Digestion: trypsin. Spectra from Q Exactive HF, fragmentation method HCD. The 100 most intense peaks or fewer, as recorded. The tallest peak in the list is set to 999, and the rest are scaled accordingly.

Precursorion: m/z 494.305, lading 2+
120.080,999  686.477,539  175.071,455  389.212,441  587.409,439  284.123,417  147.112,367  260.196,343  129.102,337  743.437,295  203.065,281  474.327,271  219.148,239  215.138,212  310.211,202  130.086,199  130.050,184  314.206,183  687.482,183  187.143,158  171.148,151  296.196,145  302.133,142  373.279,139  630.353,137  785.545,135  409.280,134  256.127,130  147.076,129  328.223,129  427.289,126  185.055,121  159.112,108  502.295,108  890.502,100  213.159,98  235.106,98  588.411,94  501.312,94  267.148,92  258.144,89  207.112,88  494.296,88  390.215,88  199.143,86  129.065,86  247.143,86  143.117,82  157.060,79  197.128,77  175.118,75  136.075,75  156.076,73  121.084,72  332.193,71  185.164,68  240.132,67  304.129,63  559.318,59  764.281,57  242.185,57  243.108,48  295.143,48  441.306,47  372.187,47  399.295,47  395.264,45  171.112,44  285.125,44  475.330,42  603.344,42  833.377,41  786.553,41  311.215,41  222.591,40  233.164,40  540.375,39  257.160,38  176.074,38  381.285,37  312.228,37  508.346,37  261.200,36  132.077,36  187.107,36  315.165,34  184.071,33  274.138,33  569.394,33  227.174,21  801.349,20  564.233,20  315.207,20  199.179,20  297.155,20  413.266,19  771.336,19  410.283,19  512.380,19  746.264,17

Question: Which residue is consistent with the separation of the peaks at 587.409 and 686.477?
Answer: Gap of 99.068 observed, consistent with residue mass 99.068 for valine (V).

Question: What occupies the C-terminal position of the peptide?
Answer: It is lysine (K).

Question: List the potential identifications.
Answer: DSVVLTLLK
Confidence: confident, 99%

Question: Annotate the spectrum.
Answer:
* 686.477 = y6
* 175.071 = a2
* 587.409 = y5
* 284.123 = b3-H2O
* 147.112 = y1
* 260.196 = y2
* 129.102 = y1-H2O
* 203.065 = b2
* 474.327 = y4
* 310.211 = internal LTL-H2O
* 130.086 = y1-NH3
* 314.206 = internal VLT
* 687.482 = y6 13C
* 296.196 = internal VLT-H2O
* 302.133 = b3
* 373.279 = y3
* 785.545 = y7
* 328.223 = internal LTL
* 427.289 = internal VLTL
* 185.055 = b2-H2O
* 588.411 = y5 13C
* 242.185 = y2-H2O
* 441.306 = internal LTLL
* 285.125 = b3-H2O 13C
* 475.330 = y4 13C
* 786.553 = y7 13C
* 311.215 = internal LTL-H2O 13C
* 176.074 = a2 13C
* 312.228 = internal VVL
* 261.200 = y2 13C
* 274.138 = a3
* 569.394 = y5-H2O
* 315.207 = internal VLT 13C

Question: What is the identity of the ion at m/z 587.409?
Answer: Peak m/z 587.409 -> y5: the last 5 residues (LTLLK), charge 1+.

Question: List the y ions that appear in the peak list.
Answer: y1, y2, y3, y4, y5, y6 and y7.